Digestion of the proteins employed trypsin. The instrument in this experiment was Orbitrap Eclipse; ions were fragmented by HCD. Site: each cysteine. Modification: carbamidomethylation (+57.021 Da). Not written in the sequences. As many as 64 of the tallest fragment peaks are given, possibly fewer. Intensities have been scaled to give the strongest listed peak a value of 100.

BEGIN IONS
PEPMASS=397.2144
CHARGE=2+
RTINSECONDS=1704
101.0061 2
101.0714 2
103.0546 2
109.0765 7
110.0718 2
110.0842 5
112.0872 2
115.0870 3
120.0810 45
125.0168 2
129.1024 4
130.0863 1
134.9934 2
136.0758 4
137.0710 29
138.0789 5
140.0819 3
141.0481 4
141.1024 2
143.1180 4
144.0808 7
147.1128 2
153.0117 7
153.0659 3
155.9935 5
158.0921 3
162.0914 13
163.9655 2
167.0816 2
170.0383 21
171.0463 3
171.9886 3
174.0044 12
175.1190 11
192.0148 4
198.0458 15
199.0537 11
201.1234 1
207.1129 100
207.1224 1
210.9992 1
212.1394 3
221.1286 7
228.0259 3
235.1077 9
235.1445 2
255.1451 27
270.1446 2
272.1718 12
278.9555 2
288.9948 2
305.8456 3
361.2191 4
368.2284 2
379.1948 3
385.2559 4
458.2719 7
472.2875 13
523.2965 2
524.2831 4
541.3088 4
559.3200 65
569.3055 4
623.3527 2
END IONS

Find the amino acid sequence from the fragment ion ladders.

For precursor m/z 397.2144 and charge 2+: neutral mass 792.414 Da.

For the y series, read from the C-terminus and start from water plus a proton (19.018):
y1 175.1190: +156.1012 = R
y2 272.1718: +97.0528 = P
y3 385.2559: +113.0841 = L/I
y4 472.2875: +87.0316 = S
y5 559.3200: +87.0325 = S
What is left from the last y ion to MH+: 234.10 = perhaps A + Y, or F + S, or H + P (order unknown)

What the steps support is {234.10}SSLPR; they leave the rest open. Any L could be I.

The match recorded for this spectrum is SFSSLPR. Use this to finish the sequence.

- SF: calculated 234.100, observed 234.10
Whole peptide: calculated 792.413 Da, measured 792.414.

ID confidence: 99%
Marked peaks:
112.0872 → imm(R-17)
120.0810 → imm(F)
158.0921 → y1-17
175.1190 → y1
201.1234 → internal SL
207.1129 → a2
235.1077 → b2
255.1451 → y2-17
272.1718 → y2
368.2284 → y3-17
385.2559 → y3
472.2875 → y4
541.3088 → y5-18
559.3200 → y5